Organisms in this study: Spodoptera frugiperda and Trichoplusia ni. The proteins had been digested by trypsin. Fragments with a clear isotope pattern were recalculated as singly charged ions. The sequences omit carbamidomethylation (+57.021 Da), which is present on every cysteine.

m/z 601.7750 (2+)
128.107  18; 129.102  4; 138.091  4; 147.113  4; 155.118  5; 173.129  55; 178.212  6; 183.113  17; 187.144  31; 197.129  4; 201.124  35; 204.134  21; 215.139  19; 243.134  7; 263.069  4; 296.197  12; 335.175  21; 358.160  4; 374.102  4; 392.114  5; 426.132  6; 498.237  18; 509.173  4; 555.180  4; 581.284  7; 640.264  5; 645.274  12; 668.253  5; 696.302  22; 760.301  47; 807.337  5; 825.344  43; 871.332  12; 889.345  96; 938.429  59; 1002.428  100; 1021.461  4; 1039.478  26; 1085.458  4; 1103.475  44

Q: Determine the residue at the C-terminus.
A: K, that is, lysine.

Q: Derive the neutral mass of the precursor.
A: 1201.535 Da. Working: subtract the proton mass 1.00728 from the m/z, then multiply by 2.

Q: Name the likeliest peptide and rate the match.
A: VTLEDM(ox)YMGK
Certainty: secure, 99%

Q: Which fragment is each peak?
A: 147.113 (y1) | 204.134 (y2) | 335.175 (y3) | 498.237 (y4) | 645.274 (y5) | 760.301 (y6) | 889.345 (y7) | 1002.428 (y8) | 1103.475 (y9) | 201.124 (b2) | 129.102 (y1-H2O) | 696.302 (y6-CH4SO) | 825.344 (y7-CH4SO) | 871.332 (y7-H2O) | 938.429 (y8-CH4SO) | 1039.478 (y9-CH4SO) | 1085.458 (y9-H2O) | 183.113 (b2-H2O) | 296.197 (b3-H2O) | 173.129 (a2) | 187.144 (TL-CO internal) | 197.129 (TL-H2O internal) | 215.139 (TL internal) | 243.134 (LE internal) | 263.069 (DM(ox) internal) | 358.160 (LED internal) | 374.102 (EDM(ox)-H2O internal) | 392.114 (EDM(ox) internal) | 426.132 (DM(ox)Y internal) | 555.180 (EDM(ox)Y internal)

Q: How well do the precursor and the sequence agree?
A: The calculated m/z equals 601.7752; accordingly, the error equals -0.4 ppm.

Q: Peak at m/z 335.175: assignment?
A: The peak at m/z 335.175 belongs to y3, i.e. the last 3 residues (MGK), charge 1+.

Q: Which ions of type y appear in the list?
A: y1, y2, y3, y4, y5, y6, y7, y8 and y9.

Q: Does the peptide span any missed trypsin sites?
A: No site was missed.